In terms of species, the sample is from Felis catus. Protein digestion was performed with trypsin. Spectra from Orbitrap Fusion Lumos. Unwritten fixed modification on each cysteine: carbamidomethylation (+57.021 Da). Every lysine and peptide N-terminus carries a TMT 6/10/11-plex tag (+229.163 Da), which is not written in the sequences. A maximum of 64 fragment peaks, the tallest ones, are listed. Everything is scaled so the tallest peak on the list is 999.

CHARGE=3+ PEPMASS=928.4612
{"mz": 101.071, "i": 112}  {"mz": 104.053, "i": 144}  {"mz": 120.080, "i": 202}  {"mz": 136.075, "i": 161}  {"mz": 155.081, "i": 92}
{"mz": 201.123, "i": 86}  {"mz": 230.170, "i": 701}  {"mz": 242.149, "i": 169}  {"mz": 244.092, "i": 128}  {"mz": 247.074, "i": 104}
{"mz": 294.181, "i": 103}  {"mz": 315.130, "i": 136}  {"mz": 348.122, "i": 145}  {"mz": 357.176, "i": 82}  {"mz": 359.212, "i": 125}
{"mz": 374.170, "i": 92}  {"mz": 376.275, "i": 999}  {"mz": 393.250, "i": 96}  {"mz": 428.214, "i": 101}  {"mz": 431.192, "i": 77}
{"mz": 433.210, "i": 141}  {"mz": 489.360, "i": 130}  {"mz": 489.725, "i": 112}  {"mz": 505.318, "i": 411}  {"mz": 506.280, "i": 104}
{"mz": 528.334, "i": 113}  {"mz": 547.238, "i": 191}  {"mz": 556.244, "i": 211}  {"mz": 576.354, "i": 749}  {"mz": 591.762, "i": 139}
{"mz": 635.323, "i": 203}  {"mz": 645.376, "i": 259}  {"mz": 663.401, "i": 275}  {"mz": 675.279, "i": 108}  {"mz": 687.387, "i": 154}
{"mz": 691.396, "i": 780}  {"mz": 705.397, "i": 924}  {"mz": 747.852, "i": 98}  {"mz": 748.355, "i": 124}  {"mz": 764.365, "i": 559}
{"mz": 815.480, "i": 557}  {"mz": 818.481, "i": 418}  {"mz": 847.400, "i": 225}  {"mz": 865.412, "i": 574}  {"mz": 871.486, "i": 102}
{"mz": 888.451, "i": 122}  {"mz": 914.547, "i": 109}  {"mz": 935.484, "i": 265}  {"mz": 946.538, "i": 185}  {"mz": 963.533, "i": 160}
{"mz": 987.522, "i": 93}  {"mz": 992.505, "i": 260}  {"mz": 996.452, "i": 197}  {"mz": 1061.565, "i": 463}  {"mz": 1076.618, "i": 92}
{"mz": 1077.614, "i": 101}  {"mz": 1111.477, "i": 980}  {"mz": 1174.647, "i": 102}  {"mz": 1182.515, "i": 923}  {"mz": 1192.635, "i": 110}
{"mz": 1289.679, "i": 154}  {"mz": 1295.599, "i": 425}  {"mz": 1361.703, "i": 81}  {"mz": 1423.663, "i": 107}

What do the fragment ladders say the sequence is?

The neutral mass calculated from the precursor m/z 928.4612 and charge 3+ is 2782.362 Da.

y fragments, read from the C-terminus, starting with one water and one proton (19.018):
y1 376.275: +357.257 = K(+229.16)
y2 505.318: +129.043 = E
y3 576.354: +71.036 = A
y4 705.397: +129.043 = E
y5 818.481: +113.084 = L/I
y6 946.538: +128.057 = Q
y7 1061.565: +115.027 = D
y8 1174.647: +113.082 = L/I
y9 1289.679: +115.032 = D
Gap from the last y ion to MH+: 1493.69 = a gap that this step does not resolve

b series (read from the N-terminus; start 1.007, a proton):
b1 359.212: +358.205 = E with the terminal +229.16
b2 506.280: +147.068 = F
b3 635.323: +129.043 = E
b4 764.365: +129.042 = E
b5 865.412: +101.047 = T
b6 996.452: +131.040 = M
b7 1111.477: +115.025 = D
b8 1182.515: +71.038 = A
b9 1295.599: +113.084 = L/I
b10 1423.663: +128.064 = Q

From b 1423.663, y 1289.679 and the neutral mass: 71.03 = A

We match the spectrum to EFEETMDALQADIDQLEAEK, calculated mass 2782.362 Da. The masses do not tell L from I, so that choice is not read from the ladders.

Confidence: 99%
Matched peaks:
m/z 101.071: immonium Q
m/z 104.053: immonium M
m/z 120.080: immonium F
m/z 230.170: cleaved tag
m/z 242.149: internal LQ
m/z 244.092: internal DQ
m/z 247.074: internal MD
m/z 315.130: internal QAD
m/z 348.122: internal TMD
m/z 357.176: internal IDQ
m/z 359.212: b1+
m/z 376.275: y1+
m/z 428.214: internal DALQ
m/z 431.192: internal MDAL
m/z 505.318: y2+
m/z 506.280: b2+
m/z 576.354: y3+
m/z 635.323: b3+
m/z 687.387: y4-H2O+
m/z 705.397: y4+
m/z 764.365: b4+
m/z 818.481: y5+
m/z 847.400: b5-H2O+
m/z 865.412: b5+
m/z 946.538: y6+
m/z 996.452: b6+
m/z 1061.565: y7+
m/z 1111.477: b7+
m/z 1174.647: y8+
m/z 1182.515: b8+
m/z 1289.679: y9+
m/z 1295.599: b9+
m/z 1423.663: b10+